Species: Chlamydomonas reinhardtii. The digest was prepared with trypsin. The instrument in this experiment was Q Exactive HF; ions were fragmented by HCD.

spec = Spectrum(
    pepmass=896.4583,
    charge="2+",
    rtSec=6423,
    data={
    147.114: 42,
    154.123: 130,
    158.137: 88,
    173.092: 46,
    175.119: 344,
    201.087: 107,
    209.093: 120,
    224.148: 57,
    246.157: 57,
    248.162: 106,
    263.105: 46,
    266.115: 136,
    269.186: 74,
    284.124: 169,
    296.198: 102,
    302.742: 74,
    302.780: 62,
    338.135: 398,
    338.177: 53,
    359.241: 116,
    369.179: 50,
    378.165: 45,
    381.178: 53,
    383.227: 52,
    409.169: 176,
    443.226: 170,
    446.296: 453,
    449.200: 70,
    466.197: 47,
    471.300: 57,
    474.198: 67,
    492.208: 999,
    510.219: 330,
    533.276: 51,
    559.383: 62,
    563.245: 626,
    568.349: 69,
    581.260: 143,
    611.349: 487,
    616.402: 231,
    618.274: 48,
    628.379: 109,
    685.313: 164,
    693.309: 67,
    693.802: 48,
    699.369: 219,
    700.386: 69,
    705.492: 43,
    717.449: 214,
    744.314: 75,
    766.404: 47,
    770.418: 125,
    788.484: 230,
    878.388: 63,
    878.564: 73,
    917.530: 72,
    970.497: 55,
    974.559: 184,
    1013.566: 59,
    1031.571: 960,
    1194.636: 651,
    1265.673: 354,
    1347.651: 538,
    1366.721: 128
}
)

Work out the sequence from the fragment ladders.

The uncharged mass of the precursor at m/z 896.4583 (2+) is 1790.902 Da.

Starting from water plus a proton (19.018), the y series reads from the C-terminus:
y1 147.114: +128.096 = K
y2 248.162: +101.048 = T
y? 446.296: +198.134 = a gap consistent with V + V
y? 559.383: +113.087 = L/I
y? 616.402: +57.019 = G
y? 717.449: +101.047 = T
y? 788.484: +71.035 = A
y? 917.530: +129.046 = E
y? 974.559: +57.029 = G
y? 1031.571: +57.012 = G
y? 1194.636: +163.065 = Y
y? 1265.673: +71.037 = A
y? 1366.721: +101.048 = T
Delta (MH+ - last y): 425.19 = an unassigned stretch

The steps fix [425.19]TAYGGEATGL[198.134]TK, where a mass stands for residues that they leave open. L stands for leucine or isoleucine, which have the same mass.

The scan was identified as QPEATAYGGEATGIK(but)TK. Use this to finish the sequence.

425.19 Da is QPEA, whose residues add up to 425.191.
198.134 Da is K(but), whose residues add up to 198.137.
Peptide mass: 1790.905 Da (calculated).

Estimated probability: 85%
Annotated peaks: 147.11 y1; 173.09 int(AT); 201.09 int(EA); 209.09 b2-NH3; 248.16 y2; 338.14 b3-NH3; 409.17 b4-NH3; 446.30 y3; 510.22 b5-NH3; 559.38 y4; 581.26 b6-NH3; 616.40 y5; 717.45 y6; 744.31 b7-NH3; 788.48 y7; 917.53 y8; 974.56 y9; 1013.57 y10-H2O; 1031.57 y10; 1194.64 y11; 1265.67 y12; 1366.72 y13